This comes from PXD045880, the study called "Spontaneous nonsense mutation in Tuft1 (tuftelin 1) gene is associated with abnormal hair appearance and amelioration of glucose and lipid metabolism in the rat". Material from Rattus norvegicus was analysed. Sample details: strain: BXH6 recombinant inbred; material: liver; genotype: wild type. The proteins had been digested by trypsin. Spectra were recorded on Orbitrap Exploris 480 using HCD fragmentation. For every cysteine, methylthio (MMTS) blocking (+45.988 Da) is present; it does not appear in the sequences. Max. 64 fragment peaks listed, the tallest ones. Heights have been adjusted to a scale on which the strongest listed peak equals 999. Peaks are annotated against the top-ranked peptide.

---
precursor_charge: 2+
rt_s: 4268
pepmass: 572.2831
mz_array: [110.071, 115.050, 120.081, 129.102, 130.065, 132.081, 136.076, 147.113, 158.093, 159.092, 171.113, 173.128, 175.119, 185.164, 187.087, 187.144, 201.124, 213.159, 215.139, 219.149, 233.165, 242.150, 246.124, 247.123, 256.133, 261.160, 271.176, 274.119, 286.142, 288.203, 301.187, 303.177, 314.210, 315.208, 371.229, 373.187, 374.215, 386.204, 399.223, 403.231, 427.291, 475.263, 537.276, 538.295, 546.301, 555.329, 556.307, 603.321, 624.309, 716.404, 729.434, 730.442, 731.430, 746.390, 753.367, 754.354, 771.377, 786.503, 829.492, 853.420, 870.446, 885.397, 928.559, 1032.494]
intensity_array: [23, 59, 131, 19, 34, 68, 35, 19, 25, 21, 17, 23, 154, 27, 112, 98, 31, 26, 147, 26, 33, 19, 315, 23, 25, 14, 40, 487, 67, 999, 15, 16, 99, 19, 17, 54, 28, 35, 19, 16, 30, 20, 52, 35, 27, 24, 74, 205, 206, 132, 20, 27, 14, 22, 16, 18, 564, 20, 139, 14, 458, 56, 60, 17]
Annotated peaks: y1+ at 175.119 | y2+ at 303.177 | y3+ at 374.215 | y4+ at 537.276 | y5+ at 624.309 | y6+ at 771.377 | y7+ at 870.446 | b2+ at 274.119 | b3+ at 373.187 | y1-NH3+ at 158.093 | y6-H2O+ at 753.367 | y6-NH3+ at 754.354 | y7-NH3+ at 853.420 | a2+ at 246.124 | imm. F at 120.081 | imm. Y at 136.076 | imm. W at 159.092
Best candidate: SWVFSYAQR (prob. 99%)
Modifications: none; Error: +0.7 ppm; Protein match: SPRY domain-containing protein 4 (Spryd4, Q4FZT8); Protein positions: 121-129
Another precursor seems to contribute: TLVLIGASGVGR, 2+, precursor 571.85. Ions: b2+ at 215.139 | b3+ at 314.210 | b4+ at 427.291 | y5+ at 475.263 | y6+ at 546.301 | y7+ at 603.321 | y8+ at 716.404 | y9+ at 829.492 | y10+ at 928.559